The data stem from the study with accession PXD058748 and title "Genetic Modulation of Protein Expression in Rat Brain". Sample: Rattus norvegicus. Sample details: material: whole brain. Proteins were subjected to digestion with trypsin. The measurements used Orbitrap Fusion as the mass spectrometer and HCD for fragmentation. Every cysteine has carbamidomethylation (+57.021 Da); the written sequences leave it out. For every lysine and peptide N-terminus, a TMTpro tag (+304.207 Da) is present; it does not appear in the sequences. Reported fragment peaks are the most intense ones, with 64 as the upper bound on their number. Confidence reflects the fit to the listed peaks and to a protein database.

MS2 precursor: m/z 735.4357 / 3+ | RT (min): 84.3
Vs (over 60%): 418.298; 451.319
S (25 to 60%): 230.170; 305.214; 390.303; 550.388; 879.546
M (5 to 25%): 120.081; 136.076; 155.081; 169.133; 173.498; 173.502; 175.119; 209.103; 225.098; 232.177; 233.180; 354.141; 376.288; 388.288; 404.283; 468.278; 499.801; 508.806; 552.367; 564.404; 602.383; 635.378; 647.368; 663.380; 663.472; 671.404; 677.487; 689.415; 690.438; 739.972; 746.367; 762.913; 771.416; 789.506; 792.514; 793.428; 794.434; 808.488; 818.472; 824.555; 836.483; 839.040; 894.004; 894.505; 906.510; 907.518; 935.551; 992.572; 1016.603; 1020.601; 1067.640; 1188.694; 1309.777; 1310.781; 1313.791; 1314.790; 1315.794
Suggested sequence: LPSSFVGPVHSELVK [99%]
Formula: C90[13C]14H168N20[15N]4O27; Precursor error: -0.4 ppm; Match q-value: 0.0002; Species: Rattus norvegicus; Precursor neutral mass: 2203.285 Da; Order not shown by the fragments: P2-S3, P8-V9
Fragment annotation: b1 = 418.298, y1 = 451.319, cleaved tag = 305.214, y2 = 550.388, a1 = 390.303, y5 = 879.546, b5 = 836.483, y3 = 663.472, b7 = 992.572, imm F = 120.081, b4 = 689.415, y6++ = 508.806, b6 = 935.551, y4 = 792.514, internal HS = 225.098, y6 = 1016.603, y14++ iso1 = 894.505, b12++ = 771.416, b4-H2O = 671.404, b9 = 1188.694, y6-H2O++ = 499.801, internal GP = 155.081, b5-H2O = 818.472, b10++ = 663.380, a5 = 808.488, b3 = 602.383, y9++ = 635.378, internal HSE = 354.141, y14++ = 894.004